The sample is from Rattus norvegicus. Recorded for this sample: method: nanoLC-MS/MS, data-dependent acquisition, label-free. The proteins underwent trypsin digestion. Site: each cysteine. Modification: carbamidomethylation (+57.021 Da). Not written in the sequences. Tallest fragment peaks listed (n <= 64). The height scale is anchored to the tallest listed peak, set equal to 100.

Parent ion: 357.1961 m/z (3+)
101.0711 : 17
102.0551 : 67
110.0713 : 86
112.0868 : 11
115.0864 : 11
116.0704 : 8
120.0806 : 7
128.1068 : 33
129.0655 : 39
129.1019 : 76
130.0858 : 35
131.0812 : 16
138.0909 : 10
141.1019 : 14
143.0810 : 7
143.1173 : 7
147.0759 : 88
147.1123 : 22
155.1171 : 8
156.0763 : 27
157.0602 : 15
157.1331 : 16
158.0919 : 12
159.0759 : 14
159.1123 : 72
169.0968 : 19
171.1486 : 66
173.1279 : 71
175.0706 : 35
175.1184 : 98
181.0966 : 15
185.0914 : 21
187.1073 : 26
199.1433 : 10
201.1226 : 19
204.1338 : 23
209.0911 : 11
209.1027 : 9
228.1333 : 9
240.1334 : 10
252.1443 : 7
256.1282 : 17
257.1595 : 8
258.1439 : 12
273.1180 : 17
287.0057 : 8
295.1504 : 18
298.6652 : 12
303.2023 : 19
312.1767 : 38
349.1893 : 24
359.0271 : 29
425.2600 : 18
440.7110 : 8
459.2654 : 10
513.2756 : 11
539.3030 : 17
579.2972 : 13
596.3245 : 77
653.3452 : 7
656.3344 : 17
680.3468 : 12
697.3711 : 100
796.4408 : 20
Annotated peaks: 110.07: Imm-H | 112.09: Imm-R-NH3 | 131.08: int(TG-CO) | 147.08: a2 | 157.06: b2-H2O | 158.09: y1-NH3 | 159.08: int(TG) | 159.11: int(SV-CO) | 169.10: int(SV-H2O) | 171.15: int(VV-CO) | 173.13: int(VT-CO) | 175.07: b2 | 175.12: y1 | 187.11: int(SV) | 199.14: int(VV) | 201.12: int(VT) | 228.13: int(NL) | 240.13: int(VTG-H2O) | 256.13: b3-H2O | 258.14: int(VTG) | 273.12: int(TGN) | 295.15: y2-NH3 | 298.67: y5(2+) | 312.18: y2 | 349.19: y6(2+) | 425.26: y3 | 539.30: y4 | 579.30: y5-NH3 | 596.32: y5 | 680.35: y6-NH3 | 697.37: y6 | 796.44: y7
Possible peptides:
- SSVVTGNLHR (confidence 0.99)
PTMs: none; Elemental formula: C44H76N16O15; Theoretical neutral mass: 1068.5676 Da; Mass error: -1.1 ppm; Intensity explained: 64%; Bonds covered: 8 of 9; Protein: Pro-epidermal growth factor (Egf, P07522); Taxon: Rattus norvegicus